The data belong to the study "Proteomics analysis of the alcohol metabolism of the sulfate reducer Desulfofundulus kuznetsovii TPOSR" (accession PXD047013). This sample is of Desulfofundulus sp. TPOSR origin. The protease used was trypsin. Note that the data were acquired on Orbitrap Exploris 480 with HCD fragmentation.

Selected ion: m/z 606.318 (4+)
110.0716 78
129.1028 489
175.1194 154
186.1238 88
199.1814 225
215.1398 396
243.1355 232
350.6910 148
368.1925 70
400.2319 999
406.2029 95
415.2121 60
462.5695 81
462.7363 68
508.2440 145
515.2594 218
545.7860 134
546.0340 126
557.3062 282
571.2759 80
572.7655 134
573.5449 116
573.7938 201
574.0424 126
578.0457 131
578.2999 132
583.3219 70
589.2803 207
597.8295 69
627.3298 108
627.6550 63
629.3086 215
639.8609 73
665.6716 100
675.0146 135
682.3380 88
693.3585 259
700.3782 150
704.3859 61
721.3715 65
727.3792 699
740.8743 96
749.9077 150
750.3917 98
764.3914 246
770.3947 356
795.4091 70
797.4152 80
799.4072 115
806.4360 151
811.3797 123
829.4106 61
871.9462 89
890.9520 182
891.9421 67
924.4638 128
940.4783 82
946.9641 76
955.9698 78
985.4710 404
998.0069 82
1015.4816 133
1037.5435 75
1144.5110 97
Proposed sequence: IEGKDHMLIKIEGEEGKDPQR 0.99
Calculated monoisotopic mass: 2421.2322 Da | Share of listed intensity explained: 66% | Order not shown by the fragments: G3-K4, G13-E14, G16-K17, P19-Q20
Fragment assignments:
400.2319,y3
727.3792,y19^3
215.1398,a2
770.3947,y20^3
693.3585,y12^2
243.1355,b2
515.2594,y4
629.3086,y11^2
175.1194,y1
806.4360,y14^2
700.3782,y6
749.9077,y13^2
350.6910,y6^2
508.2440,y9^2
675.0146,b18^3
572.7655,y10^2
545.7860,y19^4
1015.4816,y9
578.2999,y20^4 iso1
578.0457,y20^4
924.4638,b8
546.0340,y19^4 iso1
811.3797,b7
627.3298,y16^3
665.6716,y17^3
1144.5110,y10
406.2029,y7-H2O^2
871.9462,y15^2
186.1238,internal GK
940.4783,y16^2
998.0069,y17^2
462.5695,y12^3
797.4152,b14^2
110.0716,immonium H
1037.5435,b9
639.8609,b11^2
583.3219,b10^2
462.7363,b8^2
829.4106,y7
704.3859,b12^2
415.2121,y7^2